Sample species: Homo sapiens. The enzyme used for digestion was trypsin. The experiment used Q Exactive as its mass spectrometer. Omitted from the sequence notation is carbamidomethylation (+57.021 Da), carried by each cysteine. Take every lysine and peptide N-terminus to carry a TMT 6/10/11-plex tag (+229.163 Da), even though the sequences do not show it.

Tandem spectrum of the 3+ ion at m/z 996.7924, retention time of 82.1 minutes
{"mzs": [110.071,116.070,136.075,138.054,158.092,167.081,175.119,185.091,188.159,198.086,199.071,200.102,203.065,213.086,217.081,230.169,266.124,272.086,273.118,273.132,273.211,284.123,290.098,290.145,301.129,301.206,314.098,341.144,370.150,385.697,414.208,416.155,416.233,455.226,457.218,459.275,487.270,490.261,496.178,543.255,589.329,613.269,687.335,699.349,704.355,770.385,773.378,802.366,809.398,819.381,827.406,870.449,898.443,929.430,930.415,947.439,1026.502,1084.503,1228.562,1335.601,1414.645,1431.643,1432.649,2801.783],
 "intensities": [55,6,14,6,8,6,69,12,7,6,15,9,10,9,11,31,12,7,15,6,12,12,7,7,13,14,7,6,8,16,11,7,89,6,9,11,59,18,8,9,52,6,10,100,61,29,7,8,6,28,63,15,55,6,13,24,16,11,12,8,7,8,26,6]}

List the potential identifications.
ADAPDAGAQSDSELPSYHQN[Deamidated]DVSLDR
Confidence: confident

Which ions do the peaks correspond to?
immonium H at 110.07, immonium Y at 136.08, y1-NH3 at 158.09, int. PS-H2O at 167.08, y1 at 175.12, int. PS at 185.09, int. SE-H2O at 199.07, int. AQ at 200.10, int. SD at 203.07, int. PD at 213.09, int. SE at 217.08, tag ion at 230.17, int. HQ at 266.12, int. SDS-H2O at 272.09, y2-NH3 at 273.12, int. YH-CO at 273.13, a1 at 273.21, int. DAP at 284.12, int. SDS at 290.10, y2 at 290.15, int. YH at 301.13, b1 at 301.21, int. PDAG at 341.14, b2 at 416.23, a3 at 459.28, b3 at 487.27, y4 at 490.26, int. HQN[Deamidated]D at 496.18, y5 at 589.33, int. PSYHQ at 613.27, y6-NH3 at 687.34, b5 at 699.35, y6 at 704.36, b6 at 770.39, b7-H2O at 809.40, y7 at 819.38, b7 at 827.41, a8 at 870.45, b8 at 898.44, y8-H2O at 929.43, y8-NH3 at 930.42, y8 at 947.44, b9 at 1026.50, y9 at 1084.50, b11 at 1228.56, y12 at 1431.64

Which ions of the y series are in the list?
y1, y2, y4, y5, y6, y7, y8, y9 and y12.

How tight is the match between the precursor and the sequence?
Calculation gives m/z 996.7934, hence an error of -1.0 ppm.